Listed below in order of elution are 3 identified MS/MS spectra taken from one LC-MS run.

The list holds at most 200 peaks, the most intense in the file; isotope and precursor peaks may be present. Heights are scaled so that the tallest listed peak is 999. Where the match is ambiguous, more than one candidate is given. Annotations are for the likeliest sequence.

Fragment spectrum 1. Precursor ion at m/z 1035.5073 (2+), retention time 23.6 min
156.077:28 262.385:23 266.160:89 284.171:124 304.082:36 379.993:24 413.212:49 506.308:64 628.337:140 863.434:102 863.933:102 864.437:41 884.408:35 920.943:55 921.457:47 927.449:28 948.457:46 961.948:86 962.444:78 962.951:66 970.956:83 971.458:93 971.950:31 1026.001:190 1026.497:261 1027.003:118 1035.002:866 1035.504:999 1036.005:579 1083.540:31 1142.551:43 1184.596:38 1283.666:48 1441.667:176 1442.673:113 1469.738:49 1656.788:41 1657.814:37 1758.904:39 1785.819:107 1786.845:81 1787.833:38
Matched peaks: 284.171 -> y_2+, 413.212 -> y_3+, 628.337 -> y_5+, 927.449 -> y_8+, 1083.540 -> y_9+, 1184.596 -> y_10+, 1283.666 -> y_11+, 1469.738 -> y_12+, 863.434 -> y_15++, 920.943 -> y_16++, 1142.551 -> b_10+, 1441.667 -> b_13+, 1656.788 -> b_15+, 1785.819 -> b_16+, 961.948 -> b_17++, 266.160 -> y_2-H2O+, 884.408 -> b_16-H2O++, 1026.001 -> precursor-H2O++, 1026.497 -> precursor-NH3++, 1035.002 -> precursor++, 863.933 -> y_15++ M+1, 864.437 -> y_15++ M+2, 962.444 -> b_17++ M+1, 962.951 -> b_17++ M+2, 1027.003 -> precursor-NH3++ M+1, 1035.504 -> precursor++ M+1, 1036.005 -> precursor++ M+2, 1442.673 -> b_13+ M+1
Top candidate: VEDGQAWVTRPSDSKEHK isolated at M+1 (confidence 0.99)

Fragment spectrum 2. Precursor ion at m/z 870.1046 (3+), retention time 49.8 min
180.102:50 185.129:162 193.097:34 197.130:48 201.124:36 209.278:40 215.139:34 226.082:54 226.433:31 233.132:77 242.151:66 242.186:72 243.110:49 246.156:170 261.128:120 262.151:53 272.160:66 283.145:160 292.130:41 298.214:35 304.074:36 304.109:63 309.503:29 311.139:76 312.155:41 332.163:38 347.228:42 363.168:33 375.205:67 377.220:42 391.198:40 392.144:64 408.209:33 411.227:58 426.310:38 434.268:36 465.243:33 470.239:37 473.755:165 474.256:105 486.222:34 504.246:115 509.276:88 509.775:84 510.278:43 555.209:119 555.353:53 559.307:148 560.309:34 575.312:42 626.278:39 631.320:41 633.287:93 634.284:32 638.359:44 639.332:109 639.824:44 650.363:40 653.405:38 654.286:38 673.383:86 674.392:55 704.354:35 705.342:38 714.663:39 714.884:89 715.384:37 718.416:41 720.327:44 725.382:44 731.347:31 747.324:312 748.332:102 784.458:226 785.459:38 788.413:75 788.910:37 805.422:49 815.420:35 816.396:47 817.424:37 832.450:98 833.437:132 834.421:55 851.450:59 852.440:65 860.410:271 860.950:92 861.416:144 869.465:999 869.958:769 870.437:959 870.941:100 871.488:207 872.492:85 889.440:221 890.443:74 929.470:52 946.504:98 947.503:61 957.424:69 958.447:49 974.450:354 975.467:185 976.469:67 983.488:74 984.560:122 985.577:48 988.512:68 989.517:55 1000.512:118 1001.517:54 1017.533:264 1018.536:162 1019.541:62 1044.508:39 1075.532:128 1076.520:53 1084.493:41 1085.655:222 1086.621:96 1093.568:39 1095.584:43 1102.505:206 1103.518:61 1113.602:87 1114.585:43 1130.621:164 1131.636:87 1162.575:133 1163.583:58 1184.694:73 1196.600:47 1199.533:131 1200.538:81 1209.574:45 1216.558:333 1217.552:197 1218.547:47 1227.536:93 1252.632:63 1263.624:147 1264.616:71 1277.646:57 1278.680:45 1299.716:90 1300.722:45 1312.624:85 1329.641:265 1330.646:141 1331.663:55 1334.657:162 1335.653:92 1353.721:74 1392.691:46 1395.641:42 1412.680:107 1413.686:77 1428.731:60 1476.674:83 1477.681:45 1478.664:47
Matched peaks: 246.156 -> y_2+, 375.205 -> y_3+, 504.246 -> y_4+, 633.287 -> y_5+, 747.324 -> y_6+, 860.410 -> y_7+, 974.450 -> y_8+, 1102.505 -> y_9+, 1216.558 -> y_10+, 1329.641 -> y_11+, 1476.674 -> y_12+, 185.129 -> b_2+, 298.214 -> b_3+, 426.310 -> b_4+, 555.353 -> b_5+, 718.416 -> b_6+, 832.450 -> b_7+, 946.504 -> b_8+, 473.755 -> b_8++, 1017.533 -> b_9+, 509.276 -> b_9++, 1130.621 -> b_10+, 1277.646 -> b_11+, 639.332 -> b_11++, 957.424 -> y_8-NH3+, 1084.493 -> y_9-H2O+, 1199.533 -> y_10-NH3+, 1312.624 -> y_11-NH3+, 1412.680 -> y_12-CH4SO+, 815.420 -> b_7-NH3+, 929.470 -> b_8-NH3+, 465.243 -> b_8-NH3++, 1000.512 -> b_9-NH3+, 1113.602 -> b_10-NH3+, 233.132 -> int(IM[Oxidation]-CO), 242.186 -> int(LK), 243.110 -> int(NQ), 261.128 -> int(IM[Oxidation]), 332.163 -> int(AIM[Oxidation]), 470.239 -> int(LNQN), 486.222 -> int(LNEE), 474.256 -> b_8++ M+1, 509.775 -> b_9++ M+1, 510.278 -> b_9++ M+2, 634.284 -> y_5+ M+1, 748.332 -> y_6+ M+1, 861.416 -> y_7+ M+1, 947.503 -> b_8+ M+1, 1001.517 -> b_9-NH3+ M+1, 1018.536 -> b_9+ M+1, 1019.541 -> b_9+ M+2, 1103.518 -> y_9+ M+1, 1200.538 -> y_10-NH3+ M+1, 1217.552 -> y_10+ M+1, 1218.547 -> y_10+ M+2, 1330.646 -> y_11+ M+1, 1413.686 -> y_12-CH4SO+ M+1, 1477.681 -> y_12+ M+1
Top candidate: ALLKEYNNAIM[Oxidation]LNQNLNEEEAR isolated at M+2 (confidence 0.99)

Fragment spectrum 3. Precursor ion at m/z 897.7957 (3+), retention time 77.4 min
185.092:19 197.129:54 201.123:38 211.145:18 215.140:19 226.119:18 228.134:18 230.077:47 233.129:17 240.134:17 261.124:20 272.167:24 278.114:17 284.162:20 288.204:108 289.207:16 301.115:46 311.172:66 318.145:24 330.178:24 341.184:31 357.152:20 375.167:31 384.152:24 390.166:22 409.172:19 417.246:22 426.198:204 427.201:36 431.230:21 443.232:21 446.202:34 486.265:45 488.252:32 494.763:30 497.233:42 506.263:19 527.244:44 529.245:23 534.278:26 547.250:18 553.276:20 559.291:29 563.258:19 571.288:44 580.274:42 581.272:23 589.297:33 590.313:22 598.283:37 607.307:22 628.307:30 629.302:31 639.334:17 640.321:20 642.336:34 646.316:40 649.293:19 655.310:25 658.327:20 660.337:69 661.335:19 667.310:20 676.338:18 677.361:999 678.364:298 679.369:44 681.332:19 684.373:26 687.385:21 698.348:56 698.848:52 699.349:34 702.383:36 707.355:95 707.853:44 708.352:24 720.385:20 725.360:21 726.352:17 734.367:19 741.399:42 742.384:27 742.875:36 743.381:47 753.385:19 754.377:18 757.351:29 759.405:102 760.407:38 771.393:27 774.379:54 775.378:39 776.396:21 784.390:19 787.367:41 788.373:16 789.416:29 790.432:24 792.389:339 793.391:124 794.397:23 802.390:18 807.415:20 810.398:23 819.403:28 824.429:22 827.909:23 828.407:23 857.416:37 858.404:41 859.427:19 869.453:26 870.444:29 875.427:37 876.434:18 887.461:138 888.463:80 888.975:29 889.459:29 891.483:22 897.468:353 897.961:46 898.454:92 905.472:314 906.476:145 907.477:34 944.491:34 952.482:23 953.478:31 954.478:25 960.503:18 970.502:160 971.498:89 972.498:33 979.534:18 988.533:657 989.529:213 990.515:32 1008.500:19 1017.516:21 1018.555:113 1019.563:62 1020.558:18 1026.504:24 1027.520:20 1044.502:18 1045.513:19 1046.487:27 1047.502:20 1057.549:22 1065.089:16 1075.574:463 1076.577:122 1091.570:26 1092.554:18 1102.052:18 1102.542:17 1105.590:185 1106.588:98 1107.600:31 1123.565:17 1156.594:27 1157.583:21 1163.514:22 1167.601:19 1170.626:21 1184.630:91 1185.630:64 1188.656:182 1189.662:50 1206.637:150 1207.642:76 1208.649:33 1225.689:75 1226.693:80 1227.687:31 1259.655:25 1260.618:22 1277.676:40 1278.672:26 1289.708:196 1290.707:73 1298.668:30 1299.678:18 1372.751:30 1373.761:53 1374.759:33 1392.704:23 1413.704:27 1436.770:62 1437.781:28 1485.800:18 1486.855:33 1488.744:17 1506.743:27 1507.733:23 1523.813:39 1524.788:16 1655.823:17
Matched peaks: 288.204 -> y_2+, 417.246 -> y_3+, 677.361 -> y_5+, 792.389 -> y_6+, 905.472 -> y_7+, 1018.555 -> y_8+, 1105.590 -> y_9+, 1206.637 -> y_10+, 1277.676 -> y_11+, 639.334 -> y_11++, 1392.704 -> y_12+, 1506.743 -> y_13+, 1123.565 -> y_20++, 211.145 -> b_2+, 559.291 -> b_5+, 660.337 -> b_6+, 759.405 -> b_7+, 887.461 -> b_8+, 1184.630 -> b_11+, 1298.668 -> b_12+, 1413.704 -> b_13+, 330.178 -> y_5-H2O++, 774.379 -> y_6-H2O+, 1259.655 -> y_11-H2O+, 1488.744 -> y_13-H2O+, 1057.549 -> y_19-H2O++, 741.399 -> b_7-H2O+, 742.384 -> b_7-NH3+, 869.453 -> b_8-H2O+, 870.444 -> b_8-NH3+, 970.502 -> b_9-H2O+, 1167.601 -> b_11-NH3+, 185.092 -> int(PS), 197.129 -> int(PV), 201.123 -> int(TV), 228.134 -> int(VQ), 230.077 -> int(ND), 233.129 -> int(PY-CO), 261.124 -> int(PY), 301.115 -> int(NDA), 311.172 -> int(PVN), 390.166 -> int(PYE), 426.198 -> int(PVND), 446.202 -> int(PSFN), 497.233 -> int(PVNDA), 547.250 -> int(PSFNT), 598.283 -> int(PVNDAT), 646.316 -> int(PSFNTV), 289.207 -> y_2+ M+1, 427.201 -> int(PVND) M+1, 661.335 -> b_6+ M+1, 678.364 -> y_5+ M+1, 679.369 -> y_5+ M+2, 760.407 -> b_7+ M+1, 775.378 -> y_6-H2O+ M+1, 793.391 -> y_6+ M+1, 794.397 -> y_6+ M+2, 888.463 -> b_8+ M+1, 889.459 -> b_8+ M+2, 906.476 -> y_7+ M+1, 907.477 -> y_7+ M+2, 971.498 -> b_9-H2O+ M+1, 972.498 -> b_9-H2O+ M+2, 1019.563 -> y_8+ M+1, 1020.558 -> y_8+ M+2, 1106.588 -> y_9+ M+1, 1107.600 -> y_9+ M+2, 1185.630 -> b_11+ M+1, 1207.642 -> y_10+ M+1, 1208.649 -> y_10+ M+2, 1278.672 -> y_11+ M+1, 1299.678 -> b_12+ M+1
Top candidate: IPSFNTVQTPVNDATSLLDPYEIR isolated at M+1 (confidence 0.98)

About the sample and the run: The biological source of the sample is Maribacter sp. MAR_2009_72. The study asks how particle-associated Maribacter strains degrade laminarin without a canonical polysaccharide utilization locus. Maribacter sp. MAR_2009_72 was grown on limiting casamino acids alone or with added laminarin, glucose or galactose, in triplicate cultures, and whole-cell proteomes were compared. enzyme=trypsin. Instrument: Q Exactive HF; fragmentation: HCD.